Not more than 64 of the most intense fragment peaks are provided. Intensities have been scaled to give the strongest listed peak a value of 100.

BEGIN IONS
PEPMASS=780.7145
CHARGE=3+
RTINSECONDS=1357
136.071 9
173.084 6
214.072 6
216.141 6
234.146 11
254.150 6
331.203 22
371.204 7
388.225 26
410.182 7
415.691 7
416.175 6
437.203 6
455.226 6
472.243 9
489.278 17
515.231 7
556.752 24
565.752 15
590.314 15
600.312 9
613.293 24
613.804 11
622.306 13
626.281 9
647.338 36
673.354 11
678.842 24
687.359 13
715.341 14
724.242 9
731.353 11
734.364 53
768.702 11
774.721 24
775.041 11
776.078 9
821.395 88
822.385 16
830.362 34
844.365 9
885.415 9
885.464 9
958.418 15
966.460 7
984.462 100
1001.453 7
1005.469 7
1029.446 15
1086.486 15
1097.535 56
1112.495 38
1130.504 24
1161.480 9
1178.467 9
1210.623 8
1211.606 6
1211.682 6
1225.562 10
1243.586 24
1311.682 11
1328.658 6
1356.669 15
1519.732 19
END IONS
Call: DRVTQDDQATLLYSSGTTGPSK - 99%
Modifications: none
Molecular formula: C97H158N28O39
Theoretical neutral mass: 2339.1241 Da
Explained intensity: 77%
Neutral mass: 2339.122 Da
Order not shown by the fragments: D1-V3, S21-K22
Identified fragments:
y2+	234.146
y3+	331.203
b3+	371.204
y4+	388.225
b7++	415.691
internal DQAT	416.175
b4-NH3+	455.226
b4+	472.243
b9++	515.231
b10-H2O++	556.752
b10++	565.752
y6+	590.314
b5+	600.312
b11-H2O++	613.293
b11++	622.306
y7+	647.338
b12++	678.842
b6+	715.341
y8+	734.364
parent-H2O+++	774.721
parent-NH3+++	775.041
y9+	821.395
b7+	830.362
b8+	958.418
y10-H2O+	966.460
y10+	984.462
b19++	1005.469
b9+	1029.446
y11+	1097.535
b10-H2O+	1112.495
b10+	1130.504
y12+	1210.623
b11-H2O+	1225.562
b11+	1243.586
y13+	1311.682
b12+	1356.669
b13+	1519.732

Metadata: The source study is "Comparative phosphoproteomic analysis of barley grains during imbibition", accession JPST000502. Embryos from imbibed half-grains were extracted in 8 M urea, digested with Lys-C and trypsin, and SDB-XC desalted. Phosphopeptides were enriched by HAMMOC titania tips and analysed by LC-MS/MS on a TripleTOF 5600. The sample: organism: Hordeum vulgare; strain: Golden Promise; material: embryo; extract: phosphopeptide enrichment (HAMMOC, titania). The digesting enzyme was trypsin. The experiment used TripleTOF 5600 as its mass spectrometer.